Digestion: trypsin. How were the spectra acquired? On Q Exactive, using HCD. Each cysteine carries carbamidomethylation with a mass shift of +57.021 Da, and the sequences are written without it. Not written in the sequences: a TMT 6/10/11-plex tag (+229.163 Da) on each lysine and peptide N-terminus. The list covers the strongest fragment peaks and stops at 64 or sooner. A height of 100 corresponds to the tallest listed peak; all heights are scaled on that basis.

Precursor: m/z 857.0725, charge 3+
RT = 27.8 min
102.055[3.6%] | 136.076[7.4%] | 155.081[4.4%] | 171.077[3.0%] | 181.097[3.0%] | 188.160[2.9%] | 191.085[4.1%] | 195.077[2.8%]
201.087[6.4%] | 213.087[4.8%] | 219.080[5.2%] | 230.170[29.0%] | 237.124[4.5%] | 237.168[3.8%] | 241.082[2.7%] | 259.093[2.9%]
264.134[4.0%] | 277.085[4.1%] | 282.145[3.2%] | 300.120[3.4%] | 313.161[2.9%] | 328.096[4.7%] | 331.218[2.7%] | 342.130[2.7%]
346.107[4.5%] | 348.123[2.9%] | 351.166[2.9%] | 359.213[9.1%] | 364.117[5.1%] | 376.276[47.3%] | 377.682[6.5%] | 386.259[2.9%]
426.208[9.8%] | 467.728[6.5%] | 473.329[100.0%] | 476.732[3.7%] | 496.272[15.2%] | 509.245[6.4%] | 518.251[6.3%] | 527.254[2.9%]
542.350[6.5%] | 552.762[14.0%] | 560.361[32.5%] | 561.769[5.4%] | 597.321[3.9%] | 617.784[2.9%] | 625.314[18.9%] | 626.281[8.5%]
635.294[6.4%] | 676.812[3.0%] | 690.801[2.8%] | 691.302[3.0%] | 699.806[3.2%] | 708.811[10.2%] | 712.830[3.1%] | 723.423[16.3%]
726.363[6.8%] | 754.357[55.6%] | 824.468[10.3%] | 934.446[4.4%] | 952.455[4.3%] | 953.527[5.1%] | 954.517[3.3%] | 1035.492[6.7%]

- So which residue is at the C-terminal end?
  That is lysine (K).

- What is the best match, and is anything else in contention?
  * EHEEPTTSEM[Oxidation]AEETYSPK, 99%

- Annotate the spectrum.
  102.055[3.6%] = immonium E | 136.076[7.4%] = immonium Y | 155.081[4.4%] = unknown | 171.077[3.0%] = unknown | 181.097[3.0%] = unknown | 188.160[2.9%] = unknown | 191.085[4.1%] = int. M[Oxidation]A-CO | 195.077[2.8%] = unknown
201.087[6.4%] = int. AE | 213.087[4.8%] = unknown | 219.080[5.2%] = int. M[Oxidation]A | 230.170[29.0%] = intact tag | 237.124[4.5%] = unknown | 237.168[3.8%] = y2 2+ | 241.082[2.7%] = int. EE-H2O | 259.093[2.9%] = int. EE
264.134[4.0%] = unknown | 277.085[4.1%] = int. EM[Oxidation] | 282.145[3.2%] = unknown | 300.120[3.4%] = unknown | 313.161[2.9%] = b3 2+ | 328.096[4.7%] = unknown | 331.218[2.7%] = a1 | 342.130[2.7%] = unknown
346.107[4.5%] = int. SEM[Oxidation]-H2O | 348.123[2.9%] = int. EM[Oxidation]A | 351.166[2.9%] = unknown | 359.213[9.1%] = b1 | 364.117[5.1%] = int. SEM[Oxidation] | 376.276[47.3%] = y1 | 377.682[6.5%] = b4 2+ | 386.259[2.9%] = unknown
426.208[9.8%] = b5 2+ | 467.728[6.5%] = b6-H2O 2+ | 473.329[100.0%] = y2 | 476.732[3.7%] = b6 2+ | 496.272[15.2%] = b2 | 509.245[6.4%] = unknown | 518.251[6.3%] = b7-H2O 2+ | 527.254[2.9%] = b7 2+
542.350[6.5%] = y3-H2O | 552.762[14.0%] = unknown | 560.361[32.5%] = y3 | 561.769[5.4%] = b8-H2O 2+ | 597.321[3.9%] = a3 | 617.784[2.9%] = unknown | 625.314[18.9%] = b3 | 626.281[8.5%] = unknown
635.294[6.4%] = b9 2+ | 676.812[3.0%] = unknown | 690.801[2.8%] = unknown | 691.302[3.0%] = unknown | 699.806[3.2%] = b10-H2O 2+ | 708.811[10.2%] = b10 2+ | 712.830[3.1%] = unknown | 723.423[16.3%] = y4
726.363[6.8%] = a4 | 754.357[55.6%] = b4 | 824.468[10.3%] = y5 | 934.446[4.4%] = b6-H2O | 952.455[4.3%] = b6 | 953.527[5.1%] = unknown | 954.517[3.3%] = unknown | 1035.492[6.7%] = b7-H2O

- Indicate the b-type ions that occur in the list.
  b1, b2, b3, b4, b5, b6, b7, b9 and b10.